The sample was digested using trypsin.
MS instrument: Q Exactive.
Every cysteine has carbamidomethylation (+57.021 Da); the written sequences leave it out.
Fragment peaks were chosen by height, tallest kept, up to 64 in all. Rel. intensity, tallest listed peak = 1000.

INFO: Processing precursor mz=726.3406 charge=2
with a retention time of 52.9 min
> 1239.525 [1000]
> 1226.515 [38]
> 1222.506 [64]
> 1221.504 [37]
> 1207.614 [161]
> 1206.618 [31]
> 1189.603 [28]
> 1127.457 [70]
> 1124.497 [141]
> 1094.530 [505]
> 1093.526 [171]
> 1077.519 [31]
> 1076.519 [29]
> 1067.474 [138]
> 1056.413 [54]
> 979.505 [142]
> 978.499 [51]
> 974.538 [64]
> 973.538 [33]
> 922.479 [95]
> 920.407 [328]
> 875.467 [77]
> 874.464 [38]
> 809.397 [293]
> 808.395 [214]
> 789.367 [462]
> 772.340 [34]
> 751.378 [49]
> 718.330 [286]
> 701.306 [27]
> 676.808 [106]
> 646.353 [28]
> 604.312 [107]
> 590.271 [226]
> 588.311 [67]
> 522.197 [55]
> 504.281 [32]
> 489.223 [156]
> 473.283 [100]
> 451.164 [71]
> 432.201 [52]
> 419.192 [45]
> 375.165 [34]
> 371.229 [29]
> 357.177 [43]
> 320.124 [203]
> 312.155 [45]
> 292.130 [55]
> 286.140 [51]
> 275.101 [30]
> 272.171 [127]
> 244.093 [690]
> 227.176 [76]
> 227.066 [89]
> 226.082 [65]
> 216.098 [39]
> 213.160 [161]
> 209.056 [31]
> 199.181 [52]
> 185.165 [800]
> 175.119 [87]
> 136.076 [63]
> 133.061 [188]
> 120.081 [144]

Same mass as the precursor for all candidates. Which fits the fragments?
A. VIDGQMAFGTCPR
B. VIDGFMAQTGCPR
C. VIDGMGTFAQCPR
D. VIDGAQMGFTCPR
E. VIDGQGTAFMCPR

Option B.

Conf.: high, 99%
Matched peaks: 120.081 is immonium F | 175.119 is y1 | 185.165 is a2 | 213.160 is b2 | 272.171 is y2 | 286.140 is internal-IDG | 320.124 is internal-DGF | 432.201 is y3 | 451.164 is internal-DGFM | 489.223 is y4 | 590.271 is y5 | 676.808 is y12++ | 701.306 is y6-NH3 | 718.330 is y6 | 772.340 is y7-NH3 | 789.367 is y7 | 920.407 is y8 | 1067.474 is y9 | 1124.497 is y10 | 1221.504 is y11-H2O | 1222.506 is y11-NH3 | 1239.525 is y11